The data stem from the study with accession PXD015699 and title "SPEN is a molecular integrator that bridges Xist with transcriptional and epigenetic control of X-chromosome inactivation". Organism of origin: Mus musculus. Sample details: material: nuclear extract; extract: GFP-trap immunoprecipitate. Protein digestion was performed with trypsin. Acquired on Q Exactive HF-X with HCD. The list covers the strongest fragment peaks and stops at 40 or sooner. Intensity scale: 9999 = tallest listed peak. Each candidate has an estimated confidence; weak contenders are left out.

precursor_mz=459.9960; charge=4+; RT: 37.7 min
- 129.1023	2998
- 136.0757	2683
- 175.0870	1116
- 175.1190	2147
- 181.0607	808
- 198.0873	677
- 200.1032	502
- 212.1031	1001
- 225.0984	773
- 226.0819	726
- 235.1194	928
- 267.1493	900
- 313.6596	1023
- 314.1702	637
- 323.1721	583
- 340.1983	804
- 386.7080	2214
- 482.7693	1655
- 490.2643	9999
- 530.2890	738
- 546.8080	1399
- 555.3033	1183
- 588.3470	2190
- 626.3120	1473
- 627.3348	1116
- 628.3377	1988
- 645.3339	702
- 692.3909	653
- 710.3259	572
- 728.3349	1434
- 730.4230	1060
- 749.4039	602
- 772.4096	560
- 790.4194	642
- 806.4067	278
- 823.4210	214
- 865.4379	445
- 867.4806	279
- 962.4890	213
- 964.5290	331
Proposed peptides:
#1 QNPNKYIPNGRPWPR (99%)
Modifications: none
Elemental formula: C83H125N27O21
Calculated monoisotopic mass: 1835.9543 Da
Precursor error: +0.3 ppm
Explained intensity: 52%
Bonds covered: 7 of 14
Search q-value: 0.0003
Protein: RNA-binding motif, single-stranded-interacting protein 1 (Rbms1, Q91W59)
Location: 232-246
Organism: Mus musculus
Peak identities: 136.0757 -> imm. Y, 175.1190 -> y1, 212.1031 -> int NP, 225.0984 -> b2-H2O, 226.0819 -> b2-NH3, 340.1983 -> int PNK, 490.2643 -> y8++, 546.8080 -> y9++, 555.3033 -> y4, 628.3377 -> y10++, 692.3909 -> y11++, 728.3349 -> b6-NH3, 749.4039 -> y12++, 823.4210 -> b14-NH3++, 865.4379 -> y7-NH3, 962.4890 -> y8-NH3